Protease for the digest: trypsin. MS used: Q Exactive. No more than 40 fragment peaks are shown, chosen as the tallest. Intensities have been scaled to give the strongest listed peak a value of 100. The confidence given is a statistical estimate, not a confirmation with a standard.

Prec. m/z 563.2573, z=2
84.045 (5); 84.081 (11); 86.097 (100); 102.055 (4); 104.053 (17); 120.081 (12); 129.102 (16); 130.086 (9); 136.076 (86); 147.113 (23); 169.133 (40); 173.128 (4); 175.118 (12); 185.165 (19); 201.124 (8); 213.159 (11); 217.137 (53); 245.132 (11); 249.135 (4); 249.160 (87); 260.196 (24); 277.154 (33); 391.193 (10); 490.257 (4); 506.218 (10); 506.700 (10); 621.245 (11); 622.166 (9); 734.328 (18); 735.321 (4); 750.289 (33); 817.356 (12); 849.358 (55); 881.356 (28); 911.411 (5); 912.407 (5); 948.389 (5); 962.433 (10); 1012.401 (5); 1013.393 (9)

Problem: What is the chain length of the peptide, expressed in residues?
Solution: 9 residues long.

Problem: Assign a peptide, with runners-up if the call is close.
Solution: YLVEDDSER
P(correct): 99%

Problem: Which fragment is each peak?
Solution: immonium E-H2O (84.045), immonium L/I (86.097), immonium E (102.055), immonium Y (136.076), y1 (175.118), int. LV-CO (185.165), int. LV (213.159), a2 (249.160), b2 (277.154), y3 (391.193), y4 (506.218), y5 (621.245), b6 (735.321), y6 (750.289), y7 (849.358), y8 (962.433)

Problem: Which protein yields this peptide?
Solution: Uncharacterized protein (THAPSDRAFT_24761, B8CBZ7, Thalassiosira pseudonana), residues 65 to 73.